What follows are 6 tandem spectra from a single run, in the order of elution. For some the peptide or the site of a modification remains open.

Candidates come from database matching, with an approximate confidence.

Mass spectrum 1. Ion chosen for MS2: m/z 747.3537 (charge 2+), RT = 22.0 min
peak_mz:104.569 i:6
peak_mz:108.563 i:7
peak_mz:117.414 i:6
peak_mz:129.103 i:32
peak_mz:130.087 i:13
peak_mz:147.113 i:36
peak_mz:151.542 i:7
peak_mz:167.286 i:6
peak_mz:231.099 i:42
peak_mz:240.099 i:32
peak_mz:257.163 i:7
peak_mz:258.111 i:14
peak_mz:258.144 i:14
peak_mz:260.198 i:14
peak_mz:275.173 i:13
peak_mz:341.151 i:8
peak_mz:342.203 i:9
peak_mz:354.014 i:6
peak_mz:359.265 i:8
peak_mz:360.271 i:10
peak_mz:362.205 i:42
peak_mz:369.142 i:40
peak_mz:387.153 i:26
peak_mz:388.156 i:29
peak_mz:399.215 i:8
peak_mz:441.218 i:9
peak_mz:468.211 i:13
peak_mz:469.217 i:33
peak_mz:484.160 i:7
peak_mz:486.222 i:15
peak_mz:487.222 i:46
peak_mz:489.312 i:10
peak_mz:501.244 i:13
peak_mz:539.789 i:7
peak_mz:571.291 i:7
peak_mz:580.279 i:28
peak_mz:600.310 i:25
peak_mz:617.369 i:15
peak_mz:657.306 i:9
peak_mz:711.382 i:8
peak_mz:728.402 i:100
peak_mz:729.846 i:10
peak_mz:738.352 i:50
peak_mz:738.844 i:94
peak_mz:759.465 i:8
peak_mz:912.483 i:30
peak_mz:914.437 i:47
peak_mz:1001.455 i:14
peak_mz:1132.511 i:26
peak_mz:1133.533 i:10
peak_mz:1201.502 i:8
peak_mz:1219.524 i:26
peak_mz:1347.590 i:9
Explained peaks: y1-H2O (129.103), y1-NH3 (130.087), y1 (147.113), y2-H2O (257.163), y2-NH3 (258.144), y2 (275.173), y3 (362.205), b3 (399.215), b9++ (501.244), y5 (580.279), b5 (657.306), parent-H2O++ (738.352), parent-NH3++ (738.844), b8 (914.437), b9 (1001.455), b10 (1132.511), b11 (1219.524), b12 (1347.590)
Interpretation: NQREETGVSMSQK - near certain
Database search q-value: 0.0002 | Source protein: Mitochondrial import inner membrane translocase subunit Tim21 (Timm21, Q8CCM6) | Location: 86-98 | Taxon: Mus musculus | Observed mass: 1492.693 Da | Residues the ladder does not order: N1-R3, T6-V8

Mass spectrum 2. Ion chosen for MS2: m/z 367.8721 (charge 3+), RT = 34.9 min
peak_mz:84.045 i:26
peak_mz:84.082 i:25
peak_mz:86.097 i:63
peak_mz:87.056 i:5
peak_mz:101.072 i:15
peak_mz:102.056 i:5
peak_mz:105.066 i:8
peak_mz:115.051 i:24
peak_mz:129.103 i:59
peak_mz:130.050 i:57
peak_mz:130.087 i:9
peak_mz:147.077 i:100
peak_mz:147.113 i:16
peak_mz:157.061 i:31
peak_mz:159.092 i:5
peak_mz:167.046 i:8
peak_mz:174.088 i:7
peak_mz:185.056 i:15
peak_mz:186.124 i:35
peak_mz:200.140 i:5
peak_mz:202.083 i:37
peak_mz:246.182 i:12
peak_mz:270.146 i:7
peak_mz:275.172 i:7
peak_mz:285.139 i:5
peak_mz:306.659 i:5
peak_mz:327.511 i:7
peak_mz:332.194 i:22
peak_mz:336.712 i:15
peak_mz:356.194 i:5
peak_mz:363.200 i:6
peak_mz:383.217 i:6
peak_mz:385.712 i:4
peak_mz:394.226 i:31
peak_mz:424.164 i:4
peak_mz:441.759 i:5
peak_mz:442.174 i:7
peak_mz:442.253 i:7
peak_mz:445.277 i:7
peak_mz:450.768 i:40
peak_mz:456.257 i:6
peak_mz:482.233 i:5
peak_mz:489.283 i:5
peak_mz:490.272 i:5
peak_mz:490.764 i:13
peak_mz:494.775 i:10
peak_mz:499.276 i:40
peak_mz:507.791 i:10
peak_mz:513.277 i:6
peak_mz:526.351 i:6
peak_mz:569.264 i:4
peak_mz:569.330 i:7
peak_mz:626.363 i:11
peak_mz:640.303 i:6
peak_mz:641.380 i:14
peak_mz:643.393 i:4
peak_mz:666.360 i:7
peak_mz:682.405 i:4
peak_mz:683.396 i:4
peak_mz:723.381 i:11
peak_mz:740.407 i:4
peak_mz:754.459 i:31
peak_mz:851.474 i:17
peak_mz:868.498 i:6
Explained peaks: Imm-Q-NH3 (84.045), Imm-K-NH3 (84.082), Imm-L/I (86.097), Imm-N (87.056), Imm-Q (101.072), y1-NH3 (130.050), y1 (147.077), a2 (174.088), b2-NH3 (185.056), internal-GK (186.124), b2 (202.083), y2 (275.172), b5-NH3++ (285.139), y3 (332.194), y6++ (336.712), b7++ (385.712), y7++ (394.226), y8-H2O++ (441.759), y8-NH3++ (442.253), y4 (445.277), y8++ (450.768), internal-LDRA (456.257), y9-NH3++ (499.276), y9++ (507.791), b5-NH3 (569.264), b6-NH3 (640.303)
Interpretation: SNLDRALGKQ - near certain
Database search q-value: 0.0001 | Source protein: Isocitrate dehydrogenase [NADP], mitochondrial (Idh2, P54071) | Location: 443-452 | Taxon: Mus musculus | Observed mass: 1100.594 Da | Residues the ladder does not order: R5-A6

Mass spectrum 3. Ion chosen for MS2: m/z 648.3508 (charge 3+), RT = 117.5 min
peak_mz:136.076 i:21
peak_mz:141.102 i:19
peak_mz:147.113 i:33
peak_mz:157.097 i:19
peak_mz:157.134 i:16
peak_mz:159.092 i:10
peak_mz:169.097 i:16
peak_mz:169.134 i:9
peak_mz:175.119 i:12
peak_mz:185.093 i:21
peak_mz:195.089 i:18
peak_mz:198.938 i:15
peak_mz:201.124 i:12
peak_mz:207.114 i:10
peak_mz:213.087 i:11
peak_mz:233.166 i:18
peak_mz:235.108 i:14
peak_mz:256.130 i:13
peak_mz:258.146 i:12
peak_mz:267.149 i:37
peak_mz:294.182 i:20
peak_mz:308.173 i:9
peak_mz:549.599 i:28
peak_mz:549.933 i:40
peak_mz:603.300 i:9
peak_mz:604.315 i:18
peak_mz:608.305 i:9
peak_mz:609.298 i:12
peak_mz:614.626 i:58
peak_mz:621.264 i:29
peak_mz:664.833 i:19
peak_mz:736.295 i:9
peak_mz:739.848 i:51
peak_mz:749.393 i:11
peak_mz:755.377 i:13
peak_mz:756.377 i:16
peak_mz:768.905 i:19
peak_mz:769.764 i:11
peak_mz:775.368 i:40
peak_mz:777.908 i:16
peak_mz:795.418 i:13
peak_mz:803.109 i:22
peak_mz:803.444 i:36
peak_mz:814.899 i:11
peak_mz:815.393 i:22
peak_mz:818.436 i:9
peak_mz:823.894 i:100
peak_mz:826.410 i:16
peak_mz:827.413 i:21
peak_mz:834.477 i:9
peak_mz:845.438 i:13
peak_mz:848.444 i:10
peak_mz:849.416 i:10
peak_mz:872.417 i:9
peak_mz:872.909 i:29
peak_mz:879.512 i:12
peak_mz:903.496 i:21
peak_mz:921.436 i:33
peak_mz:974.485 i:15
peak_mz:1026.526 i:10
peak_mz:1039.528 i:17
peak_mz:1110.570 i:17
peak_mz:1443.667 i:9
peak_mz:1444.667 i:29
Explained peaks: Imm-Y (136.076), y1 (147.113), b2 (195.089), y2-H2O (258.146), b3 (308.173), y14++ (768.905), b15++ (777.908), y15++ (818.436), y17++ (903.496)
Interpretation: HGLVNAGYRAIDSLSIEK - very likely
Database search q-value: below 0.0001 | Source protein: Sarcosine dehydrogenase, mitochondrial (Sardh, Q99LB7) | Location: 759-776 | Taxon: Mus musculus | Observed mass: 1942.031 Da | Residues the ladder does not order: N5-S15, I16-E17

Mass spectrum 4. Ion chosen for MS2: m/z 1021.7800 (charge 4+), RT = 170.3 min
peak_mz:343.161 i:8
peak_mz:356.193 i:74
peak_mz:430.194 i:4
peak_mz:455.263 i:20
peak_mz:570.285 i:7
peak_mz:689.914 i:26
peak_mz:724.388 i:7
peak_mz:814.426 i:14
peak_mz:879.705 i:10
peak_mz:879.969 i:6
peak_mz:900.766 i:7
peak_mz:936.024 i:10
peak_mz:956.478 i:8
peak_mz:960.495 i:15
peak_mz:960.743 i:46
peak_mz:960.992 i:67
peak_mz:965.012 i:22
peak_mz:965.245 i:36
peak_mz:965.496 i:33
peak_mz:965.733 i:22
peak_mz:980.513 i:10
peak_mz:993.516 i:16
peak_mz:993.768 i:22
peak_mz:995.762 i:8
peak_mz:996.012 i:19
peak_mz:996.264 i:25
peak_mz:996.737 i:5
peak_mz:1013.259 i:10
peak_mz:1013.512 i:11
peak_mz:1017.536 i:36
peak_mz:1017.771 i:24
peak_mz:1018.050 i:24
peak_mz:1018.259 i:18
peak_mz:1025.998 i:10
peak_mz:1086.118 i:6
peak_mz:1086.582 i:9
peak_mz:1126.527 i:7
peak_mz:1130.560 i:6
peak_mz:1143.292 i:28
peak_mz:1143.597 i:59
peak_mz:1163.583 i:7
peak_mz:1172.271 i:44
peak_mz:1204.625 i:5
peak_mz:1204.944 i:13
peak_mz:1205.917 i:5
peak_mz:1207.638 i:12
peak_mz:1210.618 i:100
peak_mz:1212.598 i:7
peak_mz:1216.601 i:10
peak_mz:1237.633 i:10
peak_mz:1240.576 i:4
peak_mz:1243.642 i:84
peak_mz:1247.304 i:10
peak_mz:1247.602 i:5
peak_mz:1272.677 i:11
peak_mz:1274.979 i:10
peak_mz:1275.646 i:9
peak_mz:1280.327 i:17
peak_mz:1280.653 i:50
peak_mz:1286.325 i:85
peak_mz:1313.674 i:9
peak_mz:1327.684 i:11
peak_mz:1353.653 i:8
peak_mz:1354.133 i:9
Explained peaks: internal-QVD (343.161), b3 (356.193), internal-QVDS (430.194), b4 (455.263), b5 (570.285), y12++ (689.914), y18+++ (724.388), y16++ (936.024), y25+++ (980.513), b18++ (1025.998), y30+++ (1172.271), y31+++ (1210.618), y32+++ (1243.642), y33+++ (1286.325), b23++ (1353.653)
Interpretation: NIQVDSPYDISRAPDELHYTYLDTFGRPVIVAYKK - very likely
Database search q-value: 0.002 | Source protein: Dolichyl-diphosphooligosaccharide--protein glycosyltransferase subunit 1 (Rpn1, Q91YQ5) | Location: 381-415 | Taxon: Mus musculus | Observed mass: 4083.091 Da | Residues the ladder does not order: N1-I2, S6-I10, S11-L17, T20-D23, T24-K35

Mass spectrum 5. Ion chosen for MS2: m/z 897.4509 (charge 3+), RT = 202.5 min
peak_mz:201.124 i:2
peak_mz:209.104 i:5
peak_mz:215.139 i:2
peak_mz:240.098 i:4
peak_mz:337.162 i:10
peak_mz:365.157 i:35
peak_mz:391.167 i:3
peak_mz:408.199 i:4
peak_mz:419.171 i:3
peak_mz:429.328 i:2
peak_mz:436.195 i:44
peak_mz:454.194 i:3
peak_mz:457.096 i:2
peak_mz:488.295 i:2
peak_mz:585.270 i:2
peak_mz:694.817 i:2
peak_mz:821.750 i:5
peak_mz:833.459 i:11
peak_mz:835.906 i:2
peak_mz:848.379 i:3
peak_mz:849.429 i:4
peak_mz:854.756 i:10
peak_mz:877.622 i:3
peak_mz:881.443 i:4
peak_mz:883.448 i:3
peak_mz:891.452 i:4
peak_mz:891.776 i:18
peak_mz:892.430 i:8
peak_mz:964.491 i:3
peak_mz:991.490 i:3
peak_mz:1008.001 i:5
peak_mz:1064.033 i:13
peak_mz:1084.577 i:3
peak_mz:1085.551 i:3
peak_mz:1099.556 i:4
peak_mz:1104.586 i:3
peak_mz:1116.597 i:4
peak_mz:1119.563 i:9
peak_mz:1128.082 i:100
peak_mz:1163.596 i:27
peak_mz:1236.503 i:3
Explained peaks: internal-IS (201.124), internal-HA (209.104), internal-TL (215.139), a3 (337.162), b3 (365.157), a4 (408.199), b4-NH3 (419.171), b4 (436.195), y4 (488.295), y21+++ (821.750), y14++ (833.459), parent-H2O+++ (891.452), parent-NH3+++ (891.776), y19-NH3++ (1119.563), y19++ (1128.082), y20++ (1163.596)
Interpretation: (ac)-ANHAPFETDISTLTRFVMEQGRK - toss-up
Observed mass: 2689.331 Da

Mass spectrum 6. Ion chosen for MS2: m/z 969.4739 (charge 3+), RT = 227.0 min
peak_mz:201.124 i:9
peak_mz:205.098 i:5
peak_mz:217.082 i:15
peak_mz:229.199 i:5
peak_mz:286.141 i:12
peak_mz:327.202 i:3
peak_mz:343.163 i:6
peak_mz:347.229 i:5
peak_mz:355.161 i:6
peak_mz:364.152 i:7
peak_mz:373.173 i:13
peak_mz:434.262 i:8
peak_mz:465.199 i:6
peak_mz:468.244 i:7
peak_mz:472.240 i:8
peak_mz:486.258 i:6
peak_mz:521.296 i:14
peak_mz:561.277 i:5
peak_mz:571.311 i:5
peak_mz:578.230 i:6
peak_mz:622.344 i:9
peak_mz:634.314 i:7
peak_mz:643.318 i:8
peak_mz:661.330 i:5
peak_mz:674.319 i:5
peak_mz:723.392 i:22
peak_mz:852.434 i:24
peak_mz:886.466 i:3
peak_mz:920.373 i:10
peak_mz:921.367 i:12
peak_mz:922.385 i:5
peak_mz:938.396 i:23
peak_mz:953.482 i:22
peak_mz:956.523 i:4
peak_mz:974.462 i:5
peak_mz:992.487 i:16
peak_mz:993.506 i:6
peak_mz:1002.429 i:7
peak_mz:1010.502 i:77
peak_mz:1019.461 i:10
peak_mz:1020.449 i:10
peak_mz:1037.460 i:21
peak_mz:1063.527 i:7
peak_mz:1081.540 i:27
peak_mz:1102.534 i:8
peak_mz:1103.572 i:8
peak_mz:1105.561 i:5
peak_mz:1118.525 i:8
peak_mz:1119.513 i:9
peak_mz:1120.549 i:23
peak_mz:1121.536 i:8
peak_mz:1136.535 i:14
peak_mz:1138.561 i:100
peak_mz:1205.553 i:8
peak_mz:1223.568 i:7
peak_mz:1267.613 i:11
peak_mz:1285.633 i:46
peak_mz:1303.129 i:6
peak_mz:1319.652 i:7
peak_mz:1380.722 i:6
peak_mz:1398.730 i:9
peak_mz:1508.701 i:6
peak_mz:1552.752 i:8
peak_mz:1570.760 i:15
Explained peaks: internal-SI (201.124), internal-FG (205.098), b2 (217.082), internal-IGD (286.141), internal-NLV (327.202), internal-DNL (343.163), y3 (347.229), b3 (364.152), internal-SIGD (373.173), y4 (434.262), b4 (465.199), y9-H2O++ (468.244), y5 (521.296), y12-NH3++ (561.277), b5-H2O (578.230), y6 (622.344), y13-H2O++ (634.314), y13++ (643.318), y7 (723.392), y8 (852.434), b8-NH3 (921.367), b8 (938.396), y9 (953.482), y10-H2O (992.487), y10 (1010.502), b9-H2O (1019.461), b9-NH3 (1020.449), b9 (1037.460), y11-H2O (1063.527), y11 (1081.540), b10-H2O (1118.525), b10-NH3 (1119.513), y12-H2O (1120.549), y12-NH3 (1121.536), b10 (1136.535), y12 (1138.561), b11-H2O (1205.553), b11 (1223.568), y13-H2O (1267.613), y13 (1285.633), y14 (1398.730), b14 (1508.701), y16-H2O (1552.752), y16 (1570.760)
Interpretation: SEFTMDNLVVSIGDLFGAGTETTSSTVK - near certain
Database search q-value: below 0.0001 | Source protein: Cytochrome P450 2C70 (Cyp2c70, Q91W64) | Location: 279-306 | Taxon: Mus musculus | Observed mass: 2905.400 Da | Residues the ladder does not order: S1-E2, M5-L8, G13-D14, T26-K28

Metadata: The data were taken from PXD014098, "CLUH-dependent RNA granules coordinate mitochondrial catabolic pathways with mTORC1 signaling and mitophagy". The sample comes from Mus musculus. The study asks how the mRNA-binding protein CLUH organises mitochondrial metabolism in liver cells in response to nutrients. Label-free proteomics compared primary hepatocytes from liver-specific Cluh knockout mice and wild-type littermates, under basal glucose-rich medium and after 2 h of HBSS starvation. Experimental condition: material: primary hepatocytes; genotype: liver-specific Cluh knockout. The sample was digested using trypsin. Acquired on Q Exactive with HCD.